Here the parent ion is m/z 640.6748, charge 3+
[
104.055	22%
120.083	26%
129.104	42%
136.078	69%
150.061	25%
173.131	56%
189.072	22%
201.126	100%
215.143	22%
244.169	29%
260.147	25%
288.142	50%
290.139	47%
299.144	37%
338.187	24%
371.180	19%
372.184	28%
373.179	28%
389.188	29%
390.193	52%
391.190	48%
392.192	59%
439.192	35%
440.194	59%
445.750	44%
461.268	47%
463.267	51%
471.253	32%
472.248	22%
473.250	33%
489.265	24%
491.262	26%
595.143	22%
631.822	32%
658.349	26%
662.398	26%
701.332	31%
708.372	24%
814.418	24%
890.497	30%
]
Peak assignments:
- 244.169: y2
- 662.398: y6
- 890.497: y8
- 445.750: y8++
- 472.248: b4
- 658.349: b6
- 129.104: y1-H2O
- 104.055: imm(M)
- 120.083: imm(F)
Rank 1: IKDDSVVTGDPMSIAFPK (prob. 80%)
Measured neutral mass: 1919.003 Da

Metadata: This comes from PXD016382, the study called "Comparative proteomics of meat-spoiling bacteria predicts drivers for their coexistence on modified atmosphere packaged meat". Sample details: material: bacterial cells; medium: meat simulation medium; time: exponential growth phase. The proteins were cleaved with trypsin. How were the spectra acquired? On Q Exactive HF-X, using HCD.